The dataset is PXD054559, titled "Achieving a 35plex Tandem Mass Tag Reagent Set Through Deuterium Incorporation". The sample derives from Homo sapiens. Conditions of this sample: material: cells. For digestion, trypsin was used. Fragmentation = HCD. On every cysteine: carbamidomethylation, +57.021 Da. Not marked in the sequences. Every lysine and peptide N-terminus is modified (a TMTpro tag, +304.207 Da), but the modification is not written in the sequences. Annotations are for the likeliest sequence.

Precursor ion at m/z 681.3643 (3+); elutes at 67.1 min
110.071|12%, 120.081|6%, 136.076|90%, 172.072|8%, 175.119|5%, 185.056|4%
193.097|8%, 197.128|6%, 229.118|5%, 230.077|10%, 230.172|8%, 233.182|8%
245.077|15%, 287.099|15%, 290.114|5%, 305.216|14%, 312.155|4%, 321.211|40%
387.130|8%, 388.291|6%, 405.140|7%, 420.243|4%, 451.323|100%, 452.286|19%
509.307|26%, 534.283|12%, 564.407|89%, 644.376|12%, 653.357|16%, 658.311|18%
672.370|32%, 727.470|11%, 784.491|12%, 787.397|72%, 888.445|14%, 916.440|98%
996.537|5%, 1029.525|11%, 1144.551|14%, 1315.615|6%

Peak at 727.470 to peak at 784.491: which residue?
The separation is 57.021, consistent with glycine (G) at residue mass 57.021.

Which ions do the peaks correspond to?
y1 +K = 451.323, y2 +L = 564.407, y3 +Y = 727.470, y4 +G = 784.491, b1 +F = 452.286, b2 +G = 509.307, b3 +Y = 672.370, b4 +D = 787.397, b5 +E = 916.440, b6 +I = 1029.525, b7 +D = 1144.551, b9 +NG = 1315.615, y6-NH3 = 996.537, a3 = 644.376, a5 = 888.445, NG internal = 172.072, ID internal = 229.118, DN internal = 230.077, DE internal = 245.077, DNG internal = 287.099, immonium F = 120.081, immonium Y = 136.076, tag ion = 305.216

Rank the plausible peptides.
FGYDEIDNGYLK (secure, 99%)

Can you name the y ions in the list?
y1, y2, y3 and y4.